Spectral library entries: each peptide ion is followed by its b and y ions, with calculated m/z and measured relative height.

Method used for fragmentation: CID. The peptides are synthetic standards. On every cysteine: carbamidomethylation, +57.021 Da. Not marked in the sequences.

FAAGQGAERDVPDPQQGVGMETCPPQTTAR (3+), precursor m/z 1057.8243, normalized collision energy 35
```
pk 347.171 20 "b4"
pk 385.711 40 "y7++"
pk 448.251 40 "y4"
pk 551.767 10 "b11++"
pk 657.807 10 "b13++"
pk 673.363 70 "y6"
pk 674.803 30 "y12++"
pk 724.337 20 "y13++"
pk 732.331 10 "b8"
pk 752.848 50 "y14++"
pk 770.416 960 "y7"
pk 816.877 110 "y15++"
pk 834.392 130 "b16++"
pk 862.903 110 "b17++"
pk 888.432 30 "b9"
pk 912.437 460 "b18++"
pk 929.433 820 "y17++"
pk 930.446 460 "y8"
pk 940.948 130 "b19++"
pk 986.946 20 "y18++"
pk 1003.459 90 "b10"
pk 1006.468 190 "b20++"
pk 1031.494 200 "y9"
pk 1035.473 1000 "y19++"
pk 1070.990 30 "b21++"
pk 1085.007 70 "y20++"
pk 1102.528 760 "b11"
pk 1121.513 140 "b22++"
pk 1142.520 30 "y21++"
pk 1160.536 210 "y10"
pk 1199.580 10 "b12"
pk 1201.529 560 "b23++"
pk 1220.571 50 "y22++"
pk 1250.055 30 "b24++"
pk 1285.092 40 "y23++"
pk 1291.577 60 "y11"
pk 1298.581 40 "b25++"
pk 1314.607 460 "b13"
pk 1320.611 20 "y24++"
pk 1348.598 440 "y12"
pk 1349.121 450 "y25++"
pk 1362.611 70 "b26++"
pk 1411.660 10 "b14"
pk 1413.135 20 "b27++"
pk 1441.661 30 "y27++"
pk 1447.667 30 "y13"
pk 1463.658 30 "b28++"
pk 1477.180 20 "y28++"
pk 1499.177 40 "b29++"
pk 1504.688 110 "y14"
pk 1539.719 70 "b15"
pk 1632.747 20 "y15"
pk 1667.777 40 "b16"
pk 1724.799 20 "b17"
pk 1823.867 30 "b18"
pk 1857.858 10 "y17"
```

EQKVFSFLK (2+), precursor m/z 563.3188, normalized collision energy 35
```
pk 258.108 110 "b2"
pk 260.197 70 "y2"
pk 370.721 20 "y6++"
pk 386.203 20 "b3"
pk 407.265 70 "y3"
pk 434.768 270 "y7++"
pk 485.272 110 "b4"
pk 490.266 640 "b8++"
pk 494.297 300 "y4"
pk 498.797 710 "y8++"
pk 632.340 20 "b5"
pk 641.366 1000 "y5"
pk 740.434 710 "y6"
pk 866.441 20 "b7"
pk 868.529 440 "y7"
pk 979.525 110 "b8"
```

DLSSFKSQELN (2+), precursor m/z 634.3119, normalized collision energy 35
```
pk 229.118 100 "b2"
pk 246.145 80 "y2"
pk 316.150 50 "b3"
pk 359.690 10 "y6++"
pk 375.187 60 "y3"
pk 403.182 30 "b4"
pk 447.222 20 "b8++"
pk 476.740 10 "y8++"
pk 503.246 190 "y4"
pk 511.743 240 "b9++"
pk 520.256 210 "y9++"
pk 550.251 240 "b5"
pk 568.285 1000 "b10++"
pk 576.798 120 "y10++"
pk 590.278 180 "y5"
pk 678.346 80 "b6"
pk 718.373 210 "y6"
pk 765.378 60 "b7"
pk 865.441 180 "y7"
pk 893.436 180 "b8"
pk 952.473 180 "y8"
pk 1022.479 470 "b9"
pk 1039.505 250 "y9"
pk 1135.563 650 "b10"
```

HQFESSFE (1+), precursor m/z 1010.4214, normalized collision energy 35
```
pk 295.129 30 "y2"
pk 413.193 150 "b3"
pk 469.193 50 "y4"
pk 542.236 520 "b4"
pk 598.235 110 "y5"
pk 629.268 280 "b5"
pk 716.300 310 "b6"
pk 745.304 350 "y6"
pk 863.368 1000 "b7"
pk 873.362 220 "y7"
```

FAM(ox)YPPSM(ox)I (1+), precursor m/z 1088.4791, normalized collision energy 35
```
pk 463.222 30 "y4"
pk 560.275 1000 "y5"
pk 626.264 40 "b5"
pk 723.317 240 "b6"
pk 810.349 70 "b7"
pk 870.374 50 "y7"
pk 957.384 290 "b8"
```

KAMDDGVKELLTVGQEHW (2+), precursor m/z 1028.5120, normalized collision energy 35
```
pk 331.180 20 "b3"
pk 342.156 110 "y2"
pk 446.207 140 "b4"
pk 471.199 40 "y3"
pk 544.276 30 "b10++"
pk 561.234 280 "b5"
pk 599.257 30 "y4"
pk 618.255 20 "b6"
pk 656.279 570 "y5"
pk 670.354 20 "y11++"
pk 700.876 10 "b13++"
pk 717.324 180 "b7"
pk 729.387 20 "b14++"
pk 748.399 40 "y13++"
pk 755.347 230 "y6"
pk 793.416 20 "b15++"
pk 805.912 30 "y14++"
pk 845.419 170 "b8"
pk 856.395 500 "y7"
pk 857.938 150 "b16++"
pk 863.426 50 "y15++"
pk 926.467 1000 "b17++"
pk 928.946 70 "y16++"
pk 964.465 370 "y17++"
pk 969.479 280 "y8"
pk 974.461 130 "b9"
```

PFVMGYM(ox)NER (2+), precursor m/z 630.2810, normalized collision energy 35
```
pk 245.128 470 "b2"
pk 304.162 40 "y2"
pk 344.197 420 "b3"
pk 418.204 40 "y3"
pk 458.686 30 "y7++"
pk 475.237 150 "b4"
pk 508.220 60 "y8++"
pk 532.259 60 "b5"
pk 565.240 80 "y4"
pk 581.755 70 "y9++"
pk 695.322 60 "b6"
pk 728.303 180 "y5"
pk 785.325 790 "y6"
pk 842.358 40 "b7"
pk 916.365 1000 "y7"
pk 1015.434 660 "y8"
pk 1085.443 50 "b9"
pk 1162.502 80 "y9"
```

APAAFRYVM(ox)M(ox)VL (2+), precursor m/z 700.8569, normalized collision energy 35
```
pk 311.171 12 "b4"
pk 378.206 23 "y3"
pk 458.240 12 "b5"
pk 512.258 47 "b9++"
pk 525.241 58 "y4"
pk 581.293 12 "y9++"
pk 585.775 907 "b10++"
pk 614.341 35 "b6"
pk 616.812 12 "y10++"
pk 624.310 12 "y5"
pk 635.310 1000 "b11++"
pk 665.338 47 "y11++"
pk 777.404 12 "b7"
pk 787.373 47 "y6"
pk 876.473 116 "b8"
pk 943.474 35 "y7"
pk 1023.508 70 "b9"
pk 1090.542 23 "y8"
pk 1161.579 12 "y9"
pk 1170.543 23 "b10"
pk 1232.617 12 "y10"
```

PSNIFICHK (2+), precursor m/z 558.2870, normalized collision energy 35
```
pk 185.092 50 "b2"
pk 284.172 90 "y2"
pk 299.135 260 "b3"
pk 352.681 20 "y5++"
pk 409.223 30 "y6++"
pk 412.219 360 "b4"
pk 444.202 320 "y3"
pk 466.245 270 "y7++"
pk 485.234 100 "b8++"
pk 509.761 240 "y8++"
pk 672.372 110 "b6"
pk 704.355 1000 "y5"
pk 817.439 220 "y6"
pk 832.402 60 "b7"
pk 931.482 300 "y7"
pk 969.461 210 "b8"
pk 1018.514 130 "y8"
```

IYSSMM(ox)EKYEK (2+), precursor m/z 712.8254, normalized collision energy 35
```
pk 276.155 40 "y2"
pk 277.155 120 "b2"
pk 348.682 10 "y5++"
pk 364.187 50 "b3"
pk 439.219 170 "y3"
pk 451.219 30 "b4"
pk 487.720 30 "y7++"
pk 531.236 80 "y8++"
pk 567.314 170 "y4"
pk 574.752 1000 "y9++"
pk 582.259 60 "b5"
pk 639.773 40 "b10++"
pk 656.283 600 "y10++"
pk 696.356 200 "y5"
pk 729.295 20 "b6"
pk 843.392 120 "y6"
pk 858.337 60 "b7"
pk 974.432 150 "y7"
pk 986.432 90 "b8"
pk 1061.464 200 "y8"
pk 1148.496 780 "y9"
pk 1149.495 340 "b9"
pk 1278.538 270 "b10"
pk 1311.560 50 "y10"
```

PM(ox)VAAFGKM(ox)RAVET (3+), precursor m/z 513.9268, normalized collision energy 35
```
pk 245.095 208 "b2"
pk 344.164 125 "b3"
pk 409.715 83 "b8++"
pk 415.201 83 "b4"
pk 419.214 83 "y4"
pk 425.726 83 "y7++"
pk 454.237 375 "y8++"
pk 483.233 250 "b9++"
pk 486.238 667 "b5"
pk 527.771 42 "y9++"
pk 563.290 208 "y10++"
pk 575.315 83 "y5"
pk 596.802 83 "b11++"
pk 598.808 333 "y11++"
pk 633.307 208 "b6"
pk 646.336 417 "b12++"
pk 648.342 1000 "y12++"
pk 690.328 375 "b7"
pk 710.857 708 "b13++"
pk 722.350 583 "y6"
pk 907.467 83 "y8"
```